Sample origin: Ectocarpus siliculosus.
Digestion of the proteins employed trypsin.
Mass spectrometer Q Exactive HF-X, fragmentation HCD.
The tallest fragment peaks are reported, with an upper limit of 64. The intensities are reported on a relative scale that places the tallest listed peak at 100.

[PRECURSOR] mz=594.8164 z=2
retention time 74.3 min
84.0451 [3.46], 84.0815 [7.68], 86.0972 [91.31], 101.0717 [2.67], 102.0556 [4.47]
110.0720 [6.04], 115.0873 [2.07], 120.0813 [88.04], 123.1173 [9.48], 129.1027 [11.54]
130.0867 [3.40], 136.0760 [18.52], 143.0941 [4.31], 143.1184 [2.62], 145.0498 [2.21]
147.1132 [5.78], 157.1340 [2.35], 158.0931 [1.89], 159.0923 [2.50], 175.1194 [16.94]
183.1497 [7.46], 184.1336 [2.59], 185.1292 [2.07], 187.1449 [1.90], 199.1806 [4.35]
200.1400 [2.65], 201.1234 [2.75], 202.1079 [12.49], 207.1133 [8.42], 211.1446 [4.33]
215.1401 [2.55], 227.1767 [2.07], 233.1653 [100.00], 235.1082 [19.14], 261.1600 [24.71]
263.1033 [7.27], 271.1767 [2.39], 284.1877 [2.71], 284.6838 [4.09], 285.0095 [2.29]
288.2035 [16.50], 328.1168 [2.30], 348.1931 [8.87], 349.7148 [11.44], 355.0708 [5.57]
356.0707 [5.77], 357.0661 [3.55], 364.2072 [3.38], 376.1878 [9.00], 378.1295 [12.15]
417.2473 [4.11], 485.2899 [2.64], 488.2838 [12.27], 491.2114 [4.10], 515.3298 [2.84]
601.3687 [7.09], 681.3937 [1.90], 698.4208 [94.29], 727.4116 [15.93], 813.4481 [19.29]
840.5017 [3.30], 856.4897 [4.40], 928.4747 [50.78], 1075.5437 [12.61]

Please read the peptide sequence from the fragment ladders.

For the precursor at m/z 594.8164 in charge state 2+, the neutral mass is 1187.618 Da.

y ladder, starting at 19.018 for water plus a proton, read from the C-terminus:
y1 175.1194: +156.1016 = R
y2 288.2035: +113.0841 = L/I
y3 417.2473: +129.0438 = E
y4 488.2838: +71.0365 = A
y5 601.3687: +113.0849 = L/I
y6 698.4208: +97.0521 = P
y7 813.4481: +115.0273 = D
y8 928.4747: +115.0266 = D
y9 1075.5437: +147.0690 = F
Spacing between the final y ion and MH+: 113.08 = L/I

b ladder as read from the N-terminus, with a proton (1.007) as the base:
b2 261.1600: +260.1527 = possibly F + L/I
b3 376.1878: +115.0278 = D
b4 491.2114: +115.0236 = D

The peptide in the match is LFDDPIAELR, at 1187.619 Da by calculation. The steps do not tell L from I, so the letters chosen there are not shown by the ladders.

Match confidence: 0.99
Annotation:
* 84.0451 = E-H2O immonium
* 86.0972 = L/I immonium
* 102.0556 = E immonium
* 120.0813 = F immonium
* 157.1340 = int(IA-CO)
* 158.0931 = y1-NH3
* 175.1194 = y1
* 183.1497 = int(PI-CO)
* 185.1292 = int(IA)
* 211.1446 = int(PI)
* 233.1653 = a2
* 235.1082 = int(FD-CO)
* 261.1600 = b2
* 263.1033 = int(FD)
* 271.1767 = y2-NH3
* 288.2035 = y2
* 328.1168 = int(DDP)
* 348.1931 = a3
* 349.7148 = y6²⁺
* 376.1878 = b3
* 378.1295 = int(FDD)
* 417.2473 = y3
* 488.2838 = y4
* 491.2114 = b4
* 601.3687 = y5
* 681.3937 = y6-NH3
* 698.4208 = y6
* 813.4481 = y7
* 928.4747 = y8
* 1075.5437 = y9